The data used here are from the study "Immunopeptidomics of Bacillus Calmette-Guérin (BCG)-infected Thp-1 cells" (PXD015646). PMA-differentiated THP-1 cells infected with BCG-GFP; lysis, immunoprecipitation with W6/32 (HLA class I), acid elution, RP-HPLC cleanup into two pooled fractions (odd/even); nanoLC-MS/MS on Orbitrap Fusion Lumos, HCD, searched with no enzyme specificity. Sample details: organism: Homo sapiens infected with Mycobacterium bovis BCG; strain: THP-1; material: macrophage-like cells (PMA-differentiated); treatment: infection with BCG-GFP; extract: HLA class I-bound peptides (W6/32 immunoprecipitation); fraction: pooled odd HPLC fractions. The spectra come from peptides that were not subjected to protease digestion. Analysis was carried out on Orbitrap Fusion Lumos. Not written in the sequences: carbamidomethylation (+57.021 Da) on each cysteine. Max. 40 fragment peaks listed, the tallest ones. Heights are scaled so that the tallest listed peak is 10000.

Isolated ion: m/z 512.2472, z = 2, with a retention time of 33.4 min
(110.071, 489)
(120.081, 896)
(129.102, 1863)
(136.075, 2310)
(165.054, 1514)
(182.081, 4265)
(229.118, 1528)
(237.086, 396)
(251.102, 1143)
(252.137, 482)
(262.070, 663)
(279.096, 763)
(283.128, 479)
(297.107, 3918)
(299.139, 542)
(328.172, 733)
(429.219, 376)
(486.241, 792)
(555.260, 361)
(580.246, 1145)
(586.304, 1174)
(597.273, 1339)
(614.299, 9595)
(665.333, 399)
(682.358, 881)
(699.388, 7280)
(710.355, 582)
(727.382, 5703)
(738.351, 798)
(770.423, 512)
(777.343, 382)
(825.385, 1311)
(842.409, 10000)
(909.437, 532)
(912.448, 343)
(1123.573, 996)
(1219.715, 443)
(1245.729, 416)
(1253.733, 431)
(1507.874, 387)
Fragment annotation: 182.081: y1; 297.107: y2; 909.437: y8; 328.172: b3; 429.219: b4; 486.241: b5; 614.299: b6; 727.382: b7; 842.409: b8; 279.096: y2-H2O; 597.273: b6-NH3; 299.139: b6-NH3²⁺; 710.355: b7-NH3; 825.385: b8-NH3; 586.304: a6; 699.388: a7; 229.118: internal ID; 136.075: imm Y
Top candidate: NGRTGQIDY
Confidence in the match: 0.99
Modified residues: none
Intensity explained: 77%
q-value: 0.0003